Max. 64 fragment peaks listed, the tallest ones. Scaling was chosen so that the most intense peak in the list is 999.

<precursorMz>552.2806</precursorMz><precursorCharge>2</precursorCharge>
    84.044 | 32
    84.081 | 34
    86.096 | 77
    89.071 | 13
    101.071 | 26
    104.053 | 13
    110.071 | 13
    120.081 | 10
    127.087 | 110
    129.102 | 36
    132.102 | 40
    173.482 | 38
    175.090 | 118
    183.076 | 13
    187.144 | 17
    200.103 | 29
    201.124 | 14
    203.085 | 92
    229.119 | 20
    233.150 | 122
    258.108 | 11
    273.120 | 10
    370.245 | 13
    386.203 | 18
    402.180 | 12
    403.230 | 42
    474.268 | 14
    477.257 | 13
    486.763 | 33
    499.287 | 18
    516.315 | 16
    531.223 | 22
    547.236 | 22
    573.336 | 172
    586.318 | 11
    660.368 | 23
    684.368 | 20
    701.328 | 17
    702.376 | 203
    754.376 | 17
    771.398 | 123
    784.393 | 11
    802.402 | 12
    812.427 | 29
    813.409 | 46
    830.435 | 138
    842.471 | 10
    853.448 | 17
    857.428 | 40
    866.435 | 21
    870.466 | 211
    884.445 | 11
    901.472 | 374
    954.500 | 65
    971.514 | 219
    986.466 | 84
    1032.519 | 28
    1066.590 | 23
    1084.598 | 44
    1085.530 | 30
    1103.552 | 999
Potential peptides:
- AMAQEGLREV [very strong]
Chemical formula: C45H78N14O16S
Monoisotopic mass: 1102.5441 Da
Error: +2.3 ppm
Matched intensity: 65%
Source protein: Nck-associated protein 1-like (NCKAP1L, P55160)
Location: 919-928
Species: Homo sapiens
Fragment annotation:
403.23: y3
516.32: y4
573.34: y5
702.38: y6
830.44: y7
901.47: y8
1032.52: y9
203.09: b2
402.18: b4
531.22: b5
701.33: b7
857.43: b8
986.47: b9
229.12: y2-H2O
386.20: y3-NH3
499.29: y4-NH3
684.37: y6-H2O
812.43: y7-H2O
813.41: y7-NH3
884.45: y8-NH3
175.09: a2
1103.55: precursor
84.04: immonium E-H2O
86.10: immonium L/I
101.07: immonium Q
104.05: immonium M
Likely co-fragmented peptide: KLQESGQVTI (2+, m/z 551.81): y1 132.10, y2 233.15, b3 370.25, b5 586.32, b7 771.40, b8 870.47, b9 971.51

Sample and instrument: The sample was prepared from Homo sapiens. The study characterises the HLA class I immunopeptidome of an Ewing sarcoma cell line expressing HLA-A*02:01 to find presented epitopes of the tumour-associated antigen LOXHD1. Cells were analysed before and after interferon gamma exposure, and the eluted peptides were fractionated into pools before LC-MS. The sample: run type: fraction series; strain: SK-N-MC expressing HLA-A*02:01; material: cells; health: Ewing sarcoma; treatment: untreated; extract: HLA class I peptides (bb7.2 immunoprecipitation); fraction: 5. Proteolytic digestion was not part of the sample preparation. The instrument in this experiment was Orbitrap Fusion.